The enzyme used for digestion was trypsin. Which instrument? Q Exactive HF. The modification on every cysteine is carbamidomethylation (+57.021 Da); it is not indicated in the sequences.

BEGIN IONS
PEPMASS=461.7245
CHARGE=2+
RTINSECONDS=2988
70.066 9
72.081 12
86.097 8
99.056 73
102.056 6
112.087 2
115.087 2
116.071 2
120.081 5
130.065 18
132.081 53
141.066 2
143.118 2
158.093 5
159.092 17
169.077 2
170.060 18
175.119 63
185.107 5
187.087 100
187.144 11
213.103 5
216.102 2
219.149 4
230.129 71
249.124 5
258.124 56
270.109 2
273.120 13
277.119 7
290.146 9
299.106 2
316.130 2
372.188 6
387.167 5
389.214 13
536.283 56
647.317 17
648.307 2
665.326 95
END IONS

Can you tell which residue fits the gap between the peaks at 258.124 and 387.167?
The separation is 129.043, consistent with glutamate (E) at residue mass 129.043.

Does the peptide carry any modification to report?
Modifications to report: none.

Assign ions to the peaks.
72.081 = immonium V | 102.056 = immonium E | 112.087 = immonium R-NH3 | 120.081 = immonium F | 158.093 = y1-NH3 | 159.092 = immonium W | 175.119 = y1 | 230.129 = a2 | 249.124 = internal-EF-CO | 258.124 = b2 | 273.120 = y2-NH3 | 277.119 = internal-EF | 290.146 = y2 | 316.130 = internal-WE | 372.188 = y3-NH3 | 387.167 = b3 | 389.214 = y3 | 536.283 = y4 | 647.317 = y5-H2O | 665.326 = y5

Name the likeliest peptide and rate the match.
  AWEFVDR | 99%

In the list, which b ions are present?
b2 and b3.

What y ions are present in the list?
y1, y2, y3, y4 and y5.

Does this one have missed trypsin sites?
No, none.